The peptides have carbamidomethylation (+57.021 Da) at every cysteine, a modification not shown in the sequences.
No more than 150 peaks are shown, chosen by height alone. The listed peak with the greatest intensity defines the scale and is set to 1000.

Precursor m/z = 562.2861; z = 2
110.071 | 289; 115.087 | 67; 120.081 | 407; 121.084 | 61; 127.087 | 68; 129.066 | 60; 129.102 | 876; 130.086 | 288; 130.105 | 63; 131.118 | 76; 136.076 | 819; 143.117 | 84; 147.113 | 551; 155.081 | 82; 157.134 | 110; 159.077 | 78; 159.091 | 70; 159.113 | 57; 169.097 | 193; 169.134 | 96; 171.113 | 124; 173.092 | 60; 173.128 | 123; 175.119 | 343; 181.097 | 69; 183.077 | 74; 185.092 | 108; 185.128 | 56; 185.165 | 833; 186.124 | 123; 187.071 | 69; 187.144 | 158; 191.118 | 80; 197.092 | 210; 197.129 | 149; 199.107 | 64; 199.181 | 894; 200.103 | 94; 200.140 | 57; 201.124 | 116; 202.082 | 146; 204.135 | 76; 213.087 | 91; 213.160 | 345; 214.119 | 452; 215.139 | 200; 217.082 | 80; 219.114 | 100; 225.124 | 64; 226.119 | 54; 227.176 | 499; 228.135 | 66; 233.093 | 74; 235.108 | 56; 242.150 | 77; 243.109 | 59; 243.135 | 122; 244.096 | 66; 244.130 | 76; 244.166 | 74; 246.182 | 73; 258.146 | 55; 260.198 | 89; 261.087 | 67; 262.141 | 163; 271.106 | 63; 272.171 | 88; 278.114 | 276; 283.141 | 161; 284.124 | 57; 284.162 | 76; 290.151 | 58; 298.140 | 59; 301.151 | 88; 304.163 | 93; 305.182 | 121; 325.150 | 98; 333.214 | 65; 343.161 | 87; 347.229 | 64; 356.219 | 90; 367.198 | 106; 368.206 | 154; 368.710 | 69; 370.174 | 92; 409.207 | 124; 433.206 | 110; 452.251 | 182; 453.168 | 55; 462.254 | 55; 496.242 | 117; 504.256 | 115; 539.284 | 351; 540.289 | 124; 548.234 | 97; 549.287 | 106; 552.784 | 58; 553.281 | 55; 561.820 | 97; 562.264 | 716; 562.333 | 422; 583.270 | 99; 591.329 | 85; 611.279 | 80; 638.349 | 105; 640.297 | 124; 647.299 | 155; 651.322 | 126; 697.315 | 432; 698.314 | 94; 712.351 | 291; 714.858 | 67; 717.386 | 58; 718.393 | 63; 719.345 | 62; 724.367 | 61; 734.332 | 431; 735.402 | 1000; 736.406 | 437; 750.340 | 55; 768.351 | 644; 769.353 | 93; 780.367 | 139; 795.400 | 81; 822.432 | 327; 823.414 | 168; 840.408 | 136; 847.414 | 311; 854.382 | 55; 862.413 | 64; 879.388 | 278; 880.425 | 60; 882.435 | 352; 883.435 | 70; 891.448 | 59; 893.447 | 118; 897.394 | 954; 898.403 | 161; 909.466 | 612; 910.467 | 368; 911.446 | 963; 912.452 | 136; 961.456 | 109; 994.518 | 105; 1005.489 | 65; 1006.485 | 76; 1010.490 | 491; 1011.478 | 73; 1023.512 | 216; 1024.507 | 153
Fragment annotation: 120.081 (immonium F), 121.084 (immonium F iso1), 129.102 (y1-18), 130.086 (y1-17), 130.105 (y1-18 iso1), 147.113 (y1), 199.181 (a2), 202.082 (int. GGS), 227.176 (b2), 244.130 (y2-18), 262.141 (y2), 356.219 (b3), 409.207 (y3), 496.242 (y4), 583.270 (y5), 640.297 (y6), 697.315 (y7), 698.314 (y7 iso1), 750.340 (y8-18), 768.351 (y8), 769.353 (y8 iso1), 879.388 (y9-18), 897.394 (y9), 898.403 (y9 iso1), 1010.490 (y10)
Candidate: ILEAGGSSFDK
Conf.: 0.99
Mass error: +1.7 ppm
Explained intensity: 28%
Bonds covered: 10 of 10
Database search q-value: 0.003

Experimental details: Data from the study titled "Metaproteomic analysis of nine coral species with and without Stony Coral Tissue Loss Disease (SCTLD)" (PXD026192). Experimental condition: organism: Meandrina meandrites; material: coral nubbin (tissue with skeleton). Protein digestion was performed with trypsin. The instrument in this experiment was Orbitrap Fusion Lumos.